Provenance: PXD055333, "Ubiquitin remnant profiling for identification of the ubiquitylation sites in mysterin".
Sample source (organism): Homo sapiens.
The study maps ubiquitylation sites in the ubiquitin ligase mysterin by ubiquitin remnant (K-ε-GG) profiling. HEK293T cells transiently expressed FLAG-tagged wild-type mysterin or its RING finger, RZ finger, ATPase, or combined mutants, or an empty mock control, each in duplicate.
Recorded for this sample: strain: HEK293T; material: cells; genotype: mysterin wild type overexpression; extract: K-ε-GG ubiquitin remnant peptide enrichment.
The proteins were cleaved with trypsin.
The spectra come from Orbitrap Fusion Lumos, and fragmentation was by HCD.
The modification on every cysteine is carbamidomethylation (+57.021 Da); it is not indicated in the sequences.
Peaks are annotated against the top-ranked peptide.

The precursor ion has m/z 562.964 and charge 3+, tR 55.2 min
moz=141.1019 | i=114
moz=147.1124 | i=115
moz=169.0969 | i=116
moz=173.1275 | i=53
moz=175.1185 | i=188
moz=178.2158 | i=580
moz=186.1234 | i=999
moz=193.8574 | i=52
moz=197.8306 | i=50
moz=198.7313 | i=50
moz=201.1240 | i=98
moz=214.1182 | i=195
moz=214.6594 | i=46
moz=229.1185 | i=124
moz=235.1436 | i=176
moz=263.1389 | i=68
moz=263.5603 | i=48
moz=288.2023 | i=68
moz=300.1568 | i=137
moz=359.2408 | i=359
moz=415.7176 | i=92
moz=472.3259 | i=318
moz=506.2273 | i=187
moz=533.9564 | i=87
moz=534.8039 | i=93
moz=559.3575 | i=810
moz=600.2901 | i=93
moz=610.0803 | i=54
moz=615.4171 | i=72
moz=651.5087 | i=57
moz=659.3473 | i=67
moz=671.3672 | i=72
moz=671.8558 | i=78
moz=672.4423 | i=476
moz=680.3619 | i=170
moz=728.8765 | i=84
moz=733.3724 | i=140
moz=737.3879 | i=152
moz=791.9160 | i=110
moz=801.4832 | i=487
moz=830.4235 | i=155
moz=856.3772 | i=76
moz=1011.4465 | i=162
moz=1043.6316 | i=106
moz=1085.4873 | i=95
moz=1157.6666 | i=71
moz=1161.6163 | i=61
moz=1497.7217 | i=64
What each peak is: {"175.12": "y1+ +R", "288.20": "y2+ +I", "359.24": "y3+ +A", "472.33": "y4+ +I", "559.36": "y5+ +S", "672.44": "y6+ +L", "801.48": "y7+ +E", "1043.63": "y8+ +K[GG]", "1157.67": "y9+ +N", "737.39": "y12++ +DSN", "214.12": "b2+ +NV", "671.37": "y11-NH3++", "728.88": "y12-NH3++", "186.12": "a2+", "173.13": "internal-LS-CO", "201.12": "internal-LS"}
Suggested sequence: NVDSNNK[GG]ELSIAIR
Est. probability: 99%
Other contenders: none found
Chemical formula: C69H119N23O26; Calculated mass: 1685.8697 Da; Backbone bonds with an ion: 10 of 13; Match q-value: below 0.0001; Residues whose order the peaks leave open: N1-V2, D3-N5